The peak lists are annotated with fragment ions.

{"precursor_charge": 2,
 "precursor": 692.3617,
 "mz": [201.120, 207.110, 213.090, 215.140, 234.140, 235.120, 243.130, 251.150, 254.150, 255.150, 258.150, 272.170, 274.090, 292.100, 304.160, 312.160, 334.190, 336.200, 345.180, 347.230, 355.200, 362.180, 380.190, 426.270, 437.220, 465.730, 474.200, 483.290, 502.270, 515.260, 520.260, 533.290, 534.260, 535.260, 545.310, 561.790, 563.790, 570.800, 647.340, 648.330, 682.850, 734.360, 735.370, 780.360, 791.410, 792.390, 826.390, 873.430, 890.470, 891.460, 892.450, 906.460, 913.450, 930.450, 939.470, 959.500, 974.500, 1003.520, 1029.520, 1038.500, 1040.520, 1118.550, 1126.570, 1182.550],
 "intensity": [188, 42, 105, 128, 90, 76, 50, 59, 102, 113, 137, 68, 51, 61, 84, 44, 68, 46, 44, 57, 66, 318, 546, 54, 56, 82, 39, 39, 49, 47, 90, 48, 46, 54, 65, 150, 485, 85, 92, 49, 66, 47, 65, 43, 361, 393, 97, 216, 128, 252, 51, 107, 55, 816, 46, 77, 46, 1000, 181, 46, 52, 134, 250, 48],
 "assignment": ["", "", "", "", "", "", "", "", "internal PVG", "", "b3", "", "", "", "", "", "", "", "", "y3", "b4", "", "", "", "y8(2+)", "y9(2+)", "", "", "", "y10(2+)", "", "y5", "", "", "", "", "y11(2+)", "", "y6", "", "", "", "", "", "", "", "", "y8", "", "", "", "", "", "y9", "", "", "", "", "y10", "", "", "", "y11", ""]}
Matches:
#1 SGLPVGPENGELSK, 0.99
Elemental formula: C59H98N16O22; Theoretical neutral mass: 1382.7042 Da; Mass error: +3.4 ppm; Explained intensity: 30%; Bonds covered: 7 of 13; Protein's organism: Rattus norvegicus; Neutral mass: 1382.709 Da; Order taken from the database: S1-L3, P7-E8, G10-E11, L12-K14

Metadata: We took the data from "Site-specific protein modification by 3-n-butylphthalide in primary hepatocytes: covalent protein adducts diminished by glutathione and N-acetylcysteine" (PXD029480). Sample origin: Rattus norvegicus. The protein sample was treated with trypsin for digestion. Tandem mass spectra were obtained on Q Exactive HF-X.